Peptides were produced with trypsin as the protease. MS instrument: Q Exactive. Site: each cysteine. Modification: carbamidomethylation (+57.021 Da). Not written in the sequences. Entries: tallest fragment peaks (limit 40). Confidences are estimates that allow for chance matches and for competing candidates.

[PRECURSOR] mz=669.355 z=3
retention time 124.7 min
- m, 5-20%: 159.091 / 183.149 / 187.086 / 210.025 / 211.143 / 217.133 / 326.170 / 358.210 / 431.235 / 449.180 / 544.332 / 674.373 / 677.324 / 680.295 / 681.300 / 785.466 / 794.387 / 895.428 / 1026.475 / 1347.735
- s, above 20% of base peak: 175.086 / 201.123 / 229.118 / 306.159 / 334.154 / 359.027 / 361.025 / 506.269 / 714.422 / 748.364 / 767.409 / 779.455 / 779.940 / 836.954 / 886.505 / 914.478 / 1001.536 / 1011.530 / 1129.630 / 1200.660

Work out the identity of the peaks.
431.235 y(3) +QQR, 714.422 y(6) +GLL, 785.466 y(7) +A, 886.505 y(8) +T, 1001.536 y(9) +D, 1129.630 y(10) +K, 1200.660 y(11) +A, 1347.735 y(12) +F, 674.373 y(12)(2+), 836.954 y(15)(2+) +DPL, 334.154 b(2) +FW, 449.180 b(3) +D, 306.159 a(2), 326.170 int(DPL), 358.210 int(PLF), 159.091 imm(W)

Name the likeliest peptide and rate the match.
{"FWDPLFAKDTAGLLQQR": "99%"}
Looks chimeric with: LHEGDQVMAMFAENMGVK (3+), giving 677.324 y(6), 680.295 b(6), 748.364 y(7), 895.428 y(8), 1026.475 y(9)